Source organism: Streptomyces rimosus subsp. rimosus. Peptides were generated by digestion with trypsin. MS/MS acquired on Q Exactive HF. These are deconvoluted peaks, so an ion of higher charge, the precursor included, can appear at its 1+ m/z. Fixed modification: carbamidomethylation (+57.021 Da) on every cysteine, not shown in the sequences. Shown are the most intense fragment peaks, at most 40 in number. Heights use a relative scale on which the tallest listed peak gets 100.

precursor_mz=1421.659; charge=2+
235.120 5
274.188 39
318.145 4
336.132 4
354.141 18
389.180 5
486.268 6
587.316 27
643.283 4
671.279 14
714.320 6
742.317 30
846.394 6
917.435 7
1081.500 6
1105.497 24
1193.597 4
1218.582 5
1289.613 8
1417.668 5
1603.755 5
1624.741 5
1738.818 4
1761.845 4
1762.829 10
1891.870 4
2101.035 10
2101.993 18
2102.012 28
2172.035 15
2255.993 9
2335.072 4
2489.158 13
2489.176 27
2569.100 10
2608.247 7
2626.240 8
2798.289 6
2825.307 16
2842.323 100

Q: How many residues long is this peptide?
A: 27 residues long.

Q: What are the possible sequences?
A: TDHPGYAPLEGTWQAIGMAGSDTPDVR
How sure: 99%
Not ruled out: none

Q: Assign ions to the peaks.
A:
  2842.32 parent
  274.19 y2
  742.32 b7
  587.32 y5
  2489.18 y24
  1105.50 y11
  354.14 b3
  2172.04 y21
  671.28 b6
  2255.99 b22
  2626.24 y25
  1289.61 y13
  917.44 y9
  2608.25 y25-H2O
  1081.50 b10
  846.39 y8
  486.27 y4
  714.32 a7
  1417.67 y14
  1218.58 y12
  389.18 internal PGYA
  1603.76 y15
  235.12 internal HP
  1624.74 b15
  1761.85 y17
  336.13 b3-H2O
  643.28 a6
  318.15 internal PGY